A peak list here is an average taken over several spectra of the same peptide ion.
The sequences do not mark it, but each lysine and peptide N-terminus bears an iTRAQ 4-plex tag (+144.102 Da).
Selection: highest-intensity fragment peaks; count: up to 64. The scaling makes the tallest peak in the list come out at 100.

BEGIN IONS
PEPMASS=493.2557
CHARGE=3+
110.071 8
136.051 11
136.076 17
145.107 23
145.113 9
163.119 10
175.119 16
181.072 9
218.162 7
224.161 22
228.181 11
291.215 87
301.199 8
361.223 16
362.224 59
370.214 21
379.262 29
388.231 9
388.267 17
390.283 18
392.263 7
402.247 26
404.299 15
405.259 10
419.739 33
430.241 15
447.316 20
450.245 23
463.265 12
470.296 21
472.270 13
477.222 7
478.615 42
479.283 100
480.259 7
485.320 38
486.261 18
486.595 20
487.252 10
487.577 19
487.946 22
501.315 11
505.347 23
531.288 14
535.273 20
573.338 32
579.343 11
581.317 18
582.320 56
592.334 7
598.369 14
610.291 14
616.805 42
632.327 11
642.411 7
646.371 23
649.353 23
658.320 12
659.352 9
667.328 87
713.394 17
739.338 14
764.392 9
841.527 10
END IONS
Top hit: TYSNEYEKR
Probability correct: 99%
Lower-ranked matches: none found
Mods: only the fixed ones
Molecular formula: C59[13C]6H100N16[15N]2O21
Calculated mass: 1476.7452 Da
Explained intensity: 18%
Backbone bonds with an ion: 6 of 8
Order not shown by the fragments: S3-N4, Y6-E7
Peak assignments:
ion	m/z
y8^2+	616.805
cleaved tag	145.107
y2^2+	224.161
y4^2+	370.214
y2	447.316
y7^2+	535.273
p-17^3+	487.577
immonium Y	136.076
y1	175.119
b5	739.338
b4	610.291
p-18^3+	487.252
a1	218.162

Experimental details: Sample origin: Plasmodium falciparum. MS/MS fragmentation: HCD.